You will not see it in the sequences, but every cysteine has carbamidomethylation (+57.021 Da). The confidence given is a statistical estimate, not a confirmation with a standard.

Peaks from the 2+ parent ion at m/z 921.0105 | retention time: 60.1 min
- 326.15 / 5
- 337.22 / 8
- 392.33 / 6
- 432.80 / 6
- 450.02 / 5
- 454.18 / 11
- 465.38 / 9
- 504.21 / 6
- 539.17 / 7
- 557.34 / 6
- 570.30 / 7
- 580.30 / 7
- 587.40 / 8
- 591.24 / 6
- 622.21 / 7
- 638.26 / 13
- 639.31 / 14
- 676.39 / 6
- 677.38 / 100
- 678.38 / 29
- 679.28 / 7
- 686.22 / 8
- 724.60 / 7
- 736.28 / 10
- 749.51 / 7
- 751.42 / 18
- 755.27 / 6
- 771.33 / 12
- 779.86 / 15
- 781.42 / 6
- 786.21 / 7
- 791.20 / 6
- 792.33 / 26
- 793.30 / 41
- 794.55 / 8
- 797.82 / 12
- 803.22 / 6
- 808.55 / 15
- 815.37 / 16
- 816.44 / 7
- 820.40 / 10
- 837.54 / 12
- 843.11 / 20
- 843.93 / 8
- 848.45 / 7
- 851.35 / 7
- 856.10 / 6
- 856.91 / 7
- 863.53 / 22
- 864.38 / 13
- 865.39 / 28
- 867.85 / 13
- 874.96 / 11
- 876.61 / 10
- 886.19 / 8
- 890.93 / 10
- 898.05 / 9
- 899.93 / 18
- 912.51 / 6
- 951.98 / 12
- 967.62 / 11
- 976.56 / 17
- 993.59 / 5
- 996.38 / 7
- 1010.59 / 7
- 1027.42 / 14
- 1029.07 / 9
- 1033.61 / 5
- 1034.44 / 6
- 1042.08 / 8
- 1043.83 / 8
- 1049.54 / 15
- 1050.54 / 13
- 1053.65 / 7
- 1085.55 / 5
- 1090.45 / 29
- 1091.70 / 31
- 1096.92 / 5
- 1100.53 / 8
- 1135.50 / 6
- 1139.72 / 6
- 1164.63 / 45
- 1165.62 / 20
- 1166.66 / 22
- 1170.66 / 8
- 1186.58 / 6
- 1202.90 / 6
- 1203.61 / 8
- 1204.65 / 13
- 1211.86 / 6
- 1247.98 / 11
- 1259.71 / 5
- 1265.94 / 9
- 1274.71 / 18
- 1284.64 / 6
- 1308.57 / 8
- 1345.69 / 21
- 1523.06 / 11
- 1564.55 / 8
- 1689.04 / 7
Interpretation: LLGPDAAINLADPDGALAK(+6) (prob. 0.99)
Precursor error: +1.5 ppm
Protein match: Dynactin subunit 2 (Dctn2, Q99KJ8)
Taxon: Mus musculus
Order not fixed by the main ion series: L1-G3, P4-D5, G15-A16, L17-K19
Fragment ions:
ion	m/z
y3+	337.22
y5+	465.38
y6+	580.30
y7+	677.38
y8+	792.33
y9+	863.53
y10+	976.56
y11+	1090.45
y12+	1203.61
y13+	1274.71
y14+	1345.69
y16++	779.86
b7+	638.26
b8+	751.42
b9+	865.39
b11+	1049.54
b12+	1164.63
y12-NH3+	1186.58
b9-NH3+	848.45
y7+ isotope	678.38
y9+ isotope	864.38
b12+ isotope	1165.62

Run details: In terms of species, the sample is from Mus musculus. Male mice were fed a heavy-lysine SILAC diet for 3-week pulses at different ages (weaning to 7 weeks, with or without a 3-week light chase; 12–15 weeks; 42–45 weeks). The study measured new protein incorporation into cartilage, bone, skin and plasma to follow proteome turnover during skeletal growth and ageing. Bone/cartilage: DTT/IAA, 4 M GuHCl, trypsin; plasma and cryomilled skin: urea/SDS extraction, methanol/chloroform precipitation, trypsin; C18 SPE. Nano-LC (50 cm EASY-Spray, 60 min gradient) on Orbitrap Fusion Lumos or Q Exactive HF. The sample: treatment: pulsed SILAC heavy lysine diet. Digestion protease: trypsin. MS2 fragmentation method: CID. Fragment masses are of low resolution, good to about 0.5 m/z.